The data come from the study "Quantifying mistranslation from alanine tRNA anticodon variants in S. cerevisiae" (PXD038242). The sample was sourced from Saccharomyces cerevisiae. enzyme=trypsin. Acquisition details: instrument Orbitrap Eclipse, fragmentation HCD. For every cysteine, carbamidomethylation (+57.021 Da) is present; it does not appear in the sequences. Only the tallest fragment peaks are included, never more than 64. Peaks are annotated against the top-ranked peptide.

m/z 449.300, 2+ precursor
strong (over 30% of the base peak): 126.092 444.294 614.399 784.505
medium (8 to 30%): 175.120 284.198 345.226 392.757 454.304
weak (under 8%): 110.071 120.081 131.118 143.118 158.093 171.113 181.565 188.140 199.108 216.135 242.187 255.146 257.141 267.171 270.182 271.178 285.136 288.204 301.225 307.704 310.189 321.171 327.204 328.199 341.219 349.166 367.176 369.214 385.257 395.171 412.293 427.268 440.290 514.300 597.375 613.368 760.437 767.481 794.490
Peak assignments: 126.092 -> K(ac)-NH3 immonium, 143.118 -> K(ac) immonium, 158.093 -> y1-NH3+, 171.113 -> GI internal, 175.120 -> y1+, 242.187 -> K(+42.01)V-CO internal, 267.171 -> b2-NH3+, 270.182 -> K(+42.01)V internal, 271.178 -> y2-NH3+, 284.198 -> b2+, 288.204 -> y2+, 307.704 -> y5++, 327.204 -> K(+42.01)VG internal, 328.199 -> y3-NH3+, 341.219 -> K(+42.01)K(+42.01) internal, 345.226 -> y3+, 392.757 -> y6++, 427.268 -> y4-NH3+, 440.290 -> parent-H2O++, 444.294 -> y4+, 454.304 -> b3+, 597.375 -> y5-NH3+, 614.399 -> y5+, 767.481 -> y6-NH3+, 784.505 -> y6+
Potential peptides:
- LK(+42.01)K(+42.01)VGIR, highly likely, 90%
Elemental formula: C41H76N12O10
Calculated mass: 896.5807 Da
Explained intensity: 86%
Backbone bonds with an ion: 6 of 6
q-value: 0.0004
Organism: Saccharomyces cerevisiae
Residues whose order the peaks leave open: none